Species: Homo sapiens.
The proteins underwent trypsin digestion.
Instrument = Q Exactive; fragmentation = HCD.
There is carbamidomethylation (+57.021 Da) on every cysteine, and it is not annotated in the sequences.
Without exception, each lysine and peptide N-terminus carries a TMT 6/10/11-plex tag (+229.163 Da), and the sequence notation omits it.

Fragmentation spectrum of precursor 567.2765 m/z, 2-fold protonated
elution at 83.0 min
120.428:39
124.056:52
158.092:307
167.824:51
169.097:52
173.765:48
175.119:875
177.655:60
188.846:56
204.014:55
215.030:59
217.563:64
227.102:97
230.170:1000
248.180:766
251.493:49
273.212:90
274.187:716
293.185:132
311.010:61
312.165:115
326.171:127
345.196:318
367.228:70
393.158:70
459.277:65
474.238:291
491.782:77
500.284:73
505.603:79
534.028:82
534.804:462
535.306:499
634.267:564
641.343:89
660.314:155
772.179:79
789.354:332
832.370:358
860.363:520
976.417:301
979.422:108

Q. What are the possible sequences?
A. DECPEVR
Estimated probability: 0.99

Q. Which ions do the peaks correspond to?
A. y1-NH3 at 158.092 | y1 at 175.119 | PE internal at 227.102 | tag ion at 230.170 | y2 at 274.187 | PEV internal at 326.171 | b1 at 345.196 | b2 at 474.238 | y4 at 500.284 | b3 at 634.267 | y5 at 660.314 | y6 at 789.354 | a5 at 832.370 | b5 at 860.363

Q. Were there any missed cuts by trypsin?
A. The peptide contains none.

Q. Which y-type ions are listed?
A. y1, y2, y4, y5 and y6.

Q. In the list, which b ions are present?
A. b1, b2, b3 and b5.